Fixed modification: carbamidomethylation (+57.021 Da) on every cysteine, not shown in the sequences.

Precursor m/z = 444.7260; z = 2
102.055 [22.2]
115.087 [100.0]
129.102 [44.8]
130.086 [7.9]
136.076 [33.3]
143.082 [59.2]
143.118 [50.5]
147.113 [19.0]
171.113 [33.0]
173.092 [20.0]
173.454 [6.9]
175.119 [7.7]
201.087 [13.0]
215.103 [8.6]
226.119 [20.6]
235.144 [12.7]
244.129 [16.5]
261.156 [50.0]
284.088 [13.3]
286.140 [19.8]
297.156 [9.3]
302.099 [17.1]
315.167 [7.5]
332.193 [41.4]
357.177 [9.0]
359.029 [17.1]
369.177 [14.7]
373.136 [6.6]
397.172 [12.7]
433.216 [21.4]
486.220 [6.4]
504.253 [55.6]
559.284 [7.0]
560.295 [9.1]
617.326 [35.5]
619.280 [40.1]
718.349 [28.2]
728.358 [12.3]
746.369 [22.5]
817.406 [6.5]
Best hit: AAEGDLANK (confidence 99%)
Modified residues: none; Formula: C36H61N11O15; Mass error: +2.9 ppm; Intensity explained: 58%; Cleavages seen: 6 of 8; Protein match: Autotransporter domain-containing protein (HMPREF0397_1624, D5REI9); Location: 248-256; Measured neutral mass: 887.437 Da; Order not fixed by the main ion series: G4-L6
Assignments: 147.11: y1 | 261.16: y2 | 332.19: y3 | 617.33: y6 | 746.37: y7 | 817.41: y8 | 143.08: b2 | 129.10: y1-18 | 130.09: y1-17 | 315.17: y3-17 | 728.36: y7-18 | 115.09: a2 | 244.13: a3 | 173.09: internal AE-28 | 201.09: internal AE | 284.09: internal EGD-18 | 286.14: internal GDL | 302.10: internal EGD | 357.18: internal GDLA | 373.14: internal AEGD | 102.06: Imm-E
Probably mixed in: AVVDAGGSGR, charge 2, m/z 444.73; its peaks: 171.11: b2 | 175.12: y1 | 433.22: y5 | 504.25: y6 | 619.28: y7 | 718.35: y8

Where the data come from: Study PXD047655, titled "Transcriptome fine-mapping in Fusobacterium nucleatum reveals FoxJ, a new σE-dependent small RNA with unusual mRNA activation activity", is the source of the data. The analysed material came from Fusobacterium nucleatum subsp. nucleatum ATCC 23726. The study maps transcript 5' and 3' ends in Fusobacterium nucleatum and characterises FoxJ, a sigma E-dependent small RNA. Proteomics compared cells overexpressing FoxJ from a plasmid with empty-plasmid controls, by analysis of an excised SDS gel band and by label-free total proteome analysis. Recorded for this sample: strain: ATCC 23726; material: cells; genome: NZ_CP028109.1. The peptides come from proteins digested with trypsin. Instrument and fragmentation method: Orbitrap Fusion, HCD.